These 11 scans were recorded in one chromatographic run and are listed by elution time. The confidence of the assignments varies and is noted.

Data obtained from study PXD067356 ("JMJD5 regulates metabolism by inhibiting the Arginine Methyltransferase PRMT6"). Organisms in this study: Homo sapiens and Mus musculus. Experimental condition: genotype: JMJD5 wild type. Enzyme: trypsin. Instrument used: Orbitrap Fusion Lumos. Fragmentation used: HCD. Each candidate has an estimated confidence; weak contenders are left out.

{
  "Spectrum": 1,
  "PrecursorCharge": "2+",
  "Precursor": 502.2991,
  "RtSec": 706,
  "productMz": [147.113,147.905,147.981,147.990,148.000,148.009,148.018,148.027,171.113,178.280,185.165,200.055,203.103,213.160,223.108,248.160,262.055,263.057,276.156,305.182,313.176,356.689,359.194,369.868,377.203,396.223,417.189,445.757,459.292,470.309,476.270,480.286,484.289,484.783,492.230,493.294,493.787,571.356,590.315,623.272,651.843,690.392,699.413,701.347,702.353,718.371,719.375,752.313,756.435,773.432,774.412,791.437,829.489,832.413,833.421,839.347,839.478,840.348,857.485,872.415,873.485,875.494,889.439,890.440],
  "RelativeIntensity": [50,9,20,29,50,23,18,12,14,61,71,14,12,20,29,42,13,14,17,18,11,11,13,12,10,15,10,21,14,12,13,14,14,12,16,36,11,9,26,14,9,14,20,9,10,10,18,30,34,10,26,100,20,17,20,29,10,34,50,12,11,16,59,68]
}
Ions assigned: {"y1": 147.113, "a2": 185.165, "b2": 213.160, "y2": 248.160, "y3": 305.182, "y7^2": 396.223, "y8^2": 445.757, "b4": 470.309, "precursor-H2O^2": 493.294, "precursor-NH3^2": 493.787, "b5": 571.356, "y6": 690.392, "b6": 699.413, "b7": 756.435, "y7-H2O": 773.432, "y7-NH3": 774.412, "y7": 791.437, "a8": 829.489, "b8-H2O": 839.478, "b8": 857.485, "y8-NH3": 873.485}
Candidate: LVTRTQGTK
Est. probability: 99%

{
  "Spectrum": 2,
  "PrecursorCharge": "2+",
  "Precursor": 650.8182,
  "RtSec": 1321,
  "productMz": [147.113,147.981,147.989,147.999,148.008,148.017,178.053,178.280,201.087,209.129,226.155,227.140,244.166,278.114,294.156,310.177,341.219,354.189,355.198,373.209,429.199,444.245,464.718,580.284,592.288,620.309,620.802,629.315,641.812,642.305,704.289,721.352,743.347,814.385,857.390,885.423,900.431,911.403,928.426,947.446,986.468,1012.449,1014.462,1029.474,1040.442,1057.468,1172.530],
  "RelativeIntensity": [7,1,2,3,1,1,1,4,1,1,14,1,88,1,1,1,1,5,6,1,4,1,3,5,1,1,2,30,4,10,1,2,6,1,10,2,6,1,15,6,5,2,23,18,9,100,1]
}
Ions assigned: {"y1": 147.113, "int AE": 201.087, "y2-H2O": 226.155, "y2-NH3": 227.140, "y2": 244.166, "int YN": 278.114, "b3": 354.189, "y3-H2O": 355.198, "y3": 373.209, "b7^2": 429.199, "y4": 444.245, "b8^2": 464.718, "b5": 580.284, "y10-NH3^2": 592.288, "precursor-H2O^2": 641.812, "precursor-NH3^2": 642.305, "int PEYNAE": 704.289, "y6": 721.352, "b6": 743.347, "b7": 857.390, "a8": 900.431, "b8-NH3": 911.403, "b8": 928.426, "y8": 947.446, "a9": 1029.474, "b9-NH3": 1040.442, "b9": 1057.468}
Candidate: [Carbamyl]-GPRPEYNAEPK
Est. probability: 85%
Protein: Protein Shroom2 (SHROOM2, Q13796)

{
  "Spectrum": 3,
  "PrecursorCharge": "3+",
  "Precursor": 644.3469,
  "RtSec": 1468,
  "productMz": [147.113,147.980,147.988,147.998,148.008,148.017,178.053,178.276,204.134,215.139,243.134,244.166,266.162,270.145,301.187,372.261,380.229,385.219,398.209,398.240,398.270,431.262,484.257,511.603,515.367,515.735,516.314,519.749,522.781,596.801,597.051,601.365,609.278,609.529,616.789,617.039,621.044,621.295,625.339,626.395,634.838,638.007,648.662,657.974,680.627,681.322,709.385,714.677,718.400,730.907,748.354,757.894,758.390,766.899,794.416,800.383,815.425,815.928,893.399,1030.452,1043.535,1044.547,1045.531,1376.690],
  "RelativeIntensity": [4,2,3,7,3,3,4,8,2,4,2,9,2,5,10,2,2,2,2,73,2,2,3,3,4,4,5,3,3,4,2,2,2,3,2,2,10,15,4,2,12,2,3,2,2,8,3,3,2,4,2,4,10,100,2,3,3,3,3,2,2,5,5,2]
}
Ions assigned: {"y1": 147.113, "y2": 204.134, "y3": 301.187, "y4-H2O": 380.229, "y4": 398.240, "b9^2": 484.257, "precursor-H2O^3": 638.007, "b13^2": 709.385, "b14-H2O^2": 757.894, "b14-NH3^2": 758.390, "b14^2": 766.899, "b15^2": 815.425, "b15^2 M+1": 815.928}
Candidate: RPNARVGSEHSLLDPPGK with an M+1 precursor
Est. probability: 90%
Protein: Erbin (ERBIN, Q96RT1)

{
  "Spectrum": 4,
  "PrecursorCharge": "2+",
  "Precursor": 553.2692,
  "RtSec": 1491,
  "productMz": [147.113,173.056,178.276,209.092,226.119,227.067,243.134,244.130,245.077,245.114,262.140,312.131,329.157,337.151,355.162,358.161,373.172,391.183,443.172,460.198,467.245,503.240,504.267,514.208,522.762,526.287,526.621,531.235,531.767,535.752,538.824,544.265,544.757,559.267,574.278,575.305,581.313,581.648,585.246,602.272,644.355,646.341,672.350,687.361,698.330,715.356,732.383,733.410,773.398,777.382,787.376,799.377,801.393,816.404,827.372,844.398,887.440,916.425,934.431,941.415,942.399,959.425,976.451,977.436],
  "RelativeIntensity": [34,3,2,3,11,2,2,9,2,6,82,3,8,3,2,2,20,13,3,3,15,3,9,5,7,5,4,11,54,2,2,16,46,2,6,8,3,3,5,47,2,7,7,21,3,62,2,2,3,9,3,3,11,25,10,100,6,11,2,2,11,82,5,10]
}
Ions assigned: {"y1": 147.113, "b1": 173.056, "int ED-H2O": 227.067, "int LE": 243.134, "y2-H2O": 244.130, "int ED": 245.077, "y2-NH3": 245.114, "y2": 262.140, "b2-NH3": 312.131, "b2": 329.157, "int LED": 358.161, "y3-H2O": 373.172, "y3": 391.183, "b3-NH3": 443.172, "b3": 460.198, "y8^2": 467.245, "a4": 503.240, "y4": 504.267, "b4-NH3": 514.208, "b4": 531.235, "precursor-H2O^2": 544.265, "precursor-NH3^2": 544.757, "a5": 574.278, "y5": 575.305, "b5-NH3": 585.246, "b5": 602.272, "y6": 646.341, "a6": 687.361, "b6-NH3": 698.330, "b6": 715.356, "y7": 777.382, "a7": 816.404, "b7-NH3": 827.372, "b7": 844.398, "b8-H2O": 941.415, "b8-NH3": 942.399, "b8": 959.425}
Candidate: [Carbamyl]-ERMAALEDK
Est. probability: 90%

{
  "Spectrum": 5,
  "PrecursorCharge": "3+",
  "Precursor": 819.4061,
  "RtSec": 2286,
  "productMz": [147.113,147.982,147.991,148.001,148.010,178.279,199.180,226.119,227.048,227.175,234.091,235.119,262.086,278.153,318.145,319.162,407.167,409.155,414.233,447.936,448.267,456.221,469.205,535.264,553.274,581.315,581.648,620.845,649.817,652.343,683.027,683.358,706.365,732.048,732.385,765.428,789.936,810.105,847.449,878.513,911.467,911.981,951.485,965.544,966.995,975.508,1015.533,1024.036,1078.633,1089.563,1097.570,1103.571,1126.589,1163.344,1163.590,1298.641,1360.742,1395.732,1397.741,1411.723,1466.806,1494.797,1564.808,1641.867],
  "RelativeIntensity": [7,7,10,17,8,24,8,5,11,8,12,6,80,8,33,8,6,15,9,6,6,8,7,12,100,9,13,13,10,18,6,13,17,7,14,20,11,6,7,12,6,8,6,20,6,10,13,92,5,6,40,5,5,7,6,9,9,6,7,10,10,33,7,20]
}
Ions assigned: {"y1": 147.113, "int IL-CO": 199.180, "int PQ": 226.119, "int IL": 227.175, "a2": 234.091, "int PH": 235.119, "b2": 262.086, "y3": 319.162, "int PHGD": 407.167, "b3": 409.155, "y4": 456.221, "int PQQD": 469.205, "y5-H2O": 535.264, "y5": 553.274, "y6": 652.343, "y18^3": 683.027, "y18^3 M+1": 683.358, "y19^3": 732.048, "y19^3 M+1": 732.385, "y7": 765.428, "y14^2": 789.936, "y15^2": 847.449, "y8": 878.513, "y9": 965.544, "y17-NH3^2": 966.995, "y17^2": 975.508, "y18^2": 1024.036, "y10": 1078.633, "y19^2": 1097.570}
Candidate: TC[Carbamidomethyl]FPQQDQRDTLSILVPHGDK with an M+1 precursor
Est. probability: 99%
Protein: Folliculin-interacting protein 1 (FNIP1, Q8TF40)

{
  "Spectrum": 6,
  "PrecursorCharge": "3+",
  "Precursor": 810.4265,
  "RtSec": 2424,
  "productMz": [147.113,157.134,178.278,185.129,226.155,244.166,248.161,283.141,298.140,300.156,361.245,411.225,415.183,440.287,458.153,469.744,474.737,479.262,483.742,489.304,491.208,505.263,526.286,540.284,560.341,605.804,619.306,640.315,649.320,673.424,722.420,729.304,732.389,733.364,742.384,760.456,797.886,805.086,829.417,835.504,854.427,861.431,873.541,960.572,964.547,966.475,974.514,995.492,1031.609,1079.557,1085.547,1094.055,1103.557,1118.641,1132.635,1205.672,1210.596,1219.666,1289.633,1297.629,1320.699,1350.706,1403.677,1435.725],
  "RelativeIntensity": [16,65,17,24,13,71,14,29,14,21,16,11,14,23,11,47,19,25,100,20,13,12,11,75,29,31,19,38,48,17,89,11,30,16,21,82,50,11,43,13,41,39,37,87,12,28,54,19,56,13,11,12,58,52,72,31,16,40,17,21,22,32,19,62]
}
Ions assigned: {"y1": 147.113, "y2-H2O": 226.155, "y2": 244.166, "int PGQ": 283.141, "int PAE": 298.140, "int PAEI": 411.225, "y4": 440.287, "b8-H2O^2": 474.737, "int PGQPV": 479.262, "b8^2": 483.742, "b9^2": 540.284, "b10^2": 605.804, "b11-H2O^2": 640.315, "b11^2": 649.320, "y7": 722.420, "b13^2": 733.364, "b6": 742.384, "b14^2": 797.886, "b7": 829.417, "y8": 835.504, "b15^2": 854.427, "y9": 964.547, "b8": 966.475, "b18^2": 995.492, "b9": 1079.557, "y11": 1132.635, "b10": 1210.596, "y12": 1219.666, "b11": 1297.629, "y13": 1350.706}
Candidate: [Carbamyl]-VSRNLESHLMSPAEIPGQPVPK
Est. probability: 35%

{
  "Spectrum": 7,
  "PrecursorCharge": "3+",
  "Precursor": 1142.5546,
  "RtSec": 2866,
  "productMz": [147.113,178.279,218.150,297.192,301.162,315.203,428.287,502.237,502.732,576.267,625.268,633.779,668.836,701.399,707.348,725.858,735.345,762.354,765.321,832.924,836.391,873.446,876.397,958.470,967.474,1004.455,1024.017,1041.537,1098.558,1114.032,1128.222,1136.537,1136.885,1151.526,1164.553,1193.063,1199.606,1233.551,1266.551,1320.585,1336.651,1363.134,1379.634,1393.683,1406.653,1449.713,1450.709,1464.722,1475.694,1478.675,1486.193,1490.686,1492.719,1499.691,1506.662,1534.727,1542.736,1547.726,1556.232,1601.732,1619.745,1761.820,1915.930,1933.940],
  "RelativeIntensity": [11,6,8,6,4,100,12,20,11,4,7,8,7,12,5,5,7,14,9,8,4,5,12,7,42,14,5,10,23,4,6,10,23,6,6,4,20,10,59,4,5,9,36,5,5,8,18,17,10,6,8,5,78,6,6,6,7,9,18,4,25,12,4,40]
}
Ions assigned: {"y1": 147.113, "y2": 218.150, "y3-H2O": 297.192, "b2": 301.162, "y3": 315.203, "y4": 428.287, "b5": 502.237, "b9^2": 502.732, "b10^2": 576.267, "b11-NH3^2": 625.268, "b11^2": 633.779, "y13^2": 668.836, "y6": 701.399, "y15^2": 725.858, "b7": 762.354, "int PYNQFD": 765.321, "y17^2": 832.924, "y8": 873.446, "b8": 876.397, "y20-H2O^2": 958.470, "y20^2": 967.474, "b9": 1004.455, "y21^2": 1024.017, "y10": 1041.537, "y11": 1098.558, "b21^2": 1114.032, "precursor-NH3^3": 1136.885, "b10": 1151.526, "b22^2": 1164.553, "b23^2": 1193.063, "y12": 1199.606, "b11": 1266.551, "b27^2": 1363.134, "b12": 1379.634, "y14": 1393.683, "b28^2": 1406.653, "y15": 1450.709, "a13": 1464.722, "b13-NH3": 1475.694, "b29-H2O^2": 1490.686, "b13": 1492.719, "b29^2": 1499.691, "b30-NH3^2": 1547.726, "b30^2": 1556.232, "b16": 1761.820, "y20-H2O": 1915.930, "y20": 1933.940}
Candidate: [Carbamyl]-TRGGSPYNQFDIIPGDTLGGHTGPAGDSWLPAK
Est. probability: 70%

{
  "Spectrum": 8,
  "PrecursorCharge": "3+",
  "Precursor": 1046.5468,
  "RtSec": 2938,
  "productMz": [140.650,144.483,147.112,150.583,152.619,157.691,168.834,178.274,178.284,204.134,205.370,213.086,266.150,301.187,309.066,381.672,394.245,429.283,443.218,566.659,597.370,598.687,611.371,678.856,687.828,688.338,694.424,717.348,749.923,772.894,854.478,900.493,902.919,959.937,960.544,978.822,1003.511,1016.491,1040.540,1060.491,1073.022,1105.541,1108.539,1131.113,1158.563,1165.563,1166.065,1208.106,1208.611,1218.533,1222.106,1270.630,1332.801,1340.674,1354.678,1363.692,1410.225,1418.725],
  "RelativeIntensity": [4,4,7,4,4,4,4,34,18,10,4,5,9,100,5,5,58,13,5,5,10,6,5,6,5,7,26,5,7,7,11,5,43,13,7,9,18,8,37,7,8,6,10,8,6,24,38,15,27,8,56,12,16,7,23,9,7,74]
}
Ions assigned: {"y1": 147.112, "y2": 204.134, "int PPA": 266.150, "y3": 301.187, "int PPAK": 394.245, "y4": 429.283, "y6": 597.370, "b12^2": 687.828, "y7": 694.424, "b16^2": 902.919, "b17^2": 959.937, "b18^2": 1016.491, "precursor-NH3^3": 1040.540, "b19^2": 1073.022, "b20^2": 1108.539, "b21^2": 1165.563, "b21^2 M+1": 1166.065, "b11": 1218.533, "b22^2": 1222.106, "b23^2": 1270.630, "y13": 1332.801, "b25^2": 1354.678, "b26^2": 1418.725}
Candidate: SVMSGDQLREDRMALDNLLANLPPAKPGK with an M+1 precursor
Est. probability: 99%
Protein: GTPase-activating protein and VPS9 domain-containing protein 1 (GAPVD1, Q14C86)

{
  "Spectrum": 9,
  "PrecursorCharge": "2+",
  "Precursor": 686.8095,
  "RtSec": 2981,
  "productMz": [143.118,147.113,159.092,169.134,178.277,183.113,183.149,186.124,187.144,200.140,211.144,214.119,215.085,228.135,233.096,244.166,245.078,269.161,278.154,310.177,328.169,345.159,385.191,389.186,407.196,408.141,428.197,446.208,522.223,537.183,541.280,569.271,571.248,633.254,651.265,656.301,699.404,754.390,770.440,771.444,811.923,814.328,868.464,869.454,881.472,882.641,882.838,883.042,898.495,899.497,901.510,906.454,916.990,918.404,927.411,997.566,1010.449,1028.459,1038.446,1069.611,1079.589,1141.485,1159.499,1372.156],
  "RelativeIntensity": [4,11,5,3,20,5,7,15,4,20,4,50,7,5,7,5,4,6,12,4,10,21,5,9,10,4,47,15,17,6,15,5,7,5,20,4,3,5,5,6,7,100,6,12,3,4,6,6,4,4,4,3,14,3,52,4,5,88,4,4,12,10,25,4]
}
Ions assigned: {"y1": 147.113, "a2": 186.124, "b2": 214.119, "int MT-H2O": 215.085, "int MT": 233.096, "int ED": 245.078, "y2": 278.154, "b3": 345.159, "y3-H2O": 389.186, "y3": 407.196, "int YED": 408.141, "b4-H2O": 428.197, "b4": 446.208, "y4": 522.223, "int YEDE": 537.183, "b5-H2O": 541.280, "y9-H2O^2": 571.248, "y5-H2O": 633.254, "y5": 651.265, "y6": 814.328, "y7": 927.411, "y8-H2O": 1010.449, "y8": 1028.459, "y9-H2O": 1141.485, "y9": 1159.499}
Candidate: [Carbamyl]-GLMTIYEDEMK
Est. probability: 90%

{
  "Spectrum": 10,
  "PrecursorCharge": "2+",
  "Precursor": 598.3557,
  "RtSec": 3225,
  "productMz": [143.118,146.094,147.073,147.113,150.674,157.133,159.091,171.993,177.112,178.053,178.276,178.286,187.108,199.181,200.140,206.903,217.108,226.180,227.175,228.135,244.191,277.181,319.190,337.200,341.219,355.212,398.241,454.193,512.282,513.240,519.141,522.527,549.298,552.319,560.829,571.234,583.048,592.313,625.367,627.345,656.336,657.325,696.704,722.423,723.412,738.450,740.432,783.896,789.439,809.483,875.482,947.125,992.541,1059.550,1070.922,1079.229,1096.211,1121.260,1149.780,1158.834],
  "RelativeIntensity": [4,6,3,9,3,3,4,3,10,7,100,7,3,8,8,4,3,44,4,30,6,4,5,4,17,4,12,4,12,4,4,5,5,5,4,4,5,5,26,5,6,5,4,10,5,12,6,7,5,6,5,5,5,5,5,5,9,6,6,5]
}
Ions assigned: {"a2": 200.140, "b2": 228.135, "b3": 341.219, "b4": 398.241, "b5": 512.282, "b6": 625.367, "b7": 738.450, "b8": 809.483}
Candidate: [Carbamyl]-ALIGNILATGLP
Est. probability: 90%
Protein: Cell division control protein 6 homolog (CDC6, Q99741)

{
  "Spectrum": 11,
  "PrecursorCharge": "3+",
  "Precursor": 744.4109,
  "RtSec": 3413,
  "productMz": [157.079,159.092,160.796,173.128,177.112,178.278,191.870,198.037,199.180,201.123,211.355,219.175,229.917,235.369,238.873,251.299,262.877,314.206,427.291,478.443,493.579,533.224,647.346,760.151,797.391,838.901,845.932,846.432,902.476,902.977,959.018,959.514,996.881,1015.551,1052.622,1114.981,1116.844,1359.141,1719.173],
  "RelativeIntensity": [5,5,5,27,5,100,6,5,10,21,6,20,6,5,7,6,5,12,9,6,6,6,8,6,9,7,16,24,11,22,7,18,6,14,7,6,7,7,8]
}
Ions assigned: {"a2": 173.128, "b2": 201.123, "b3": 314.206, "b4": 427.291, "y5": 647.346, "y14^2": 845.932, "y14^2 M+1": 846.432, "y15^2": 902.476, "y15^2 M+1": 902.977, "y16^2": 959.018, "y16^2 M+1": 959.514, "y17^2": 1015.551}
Candidate: TVLLLADQMISRIEYIHSK with an M+1 precursor
Est. probability: 85%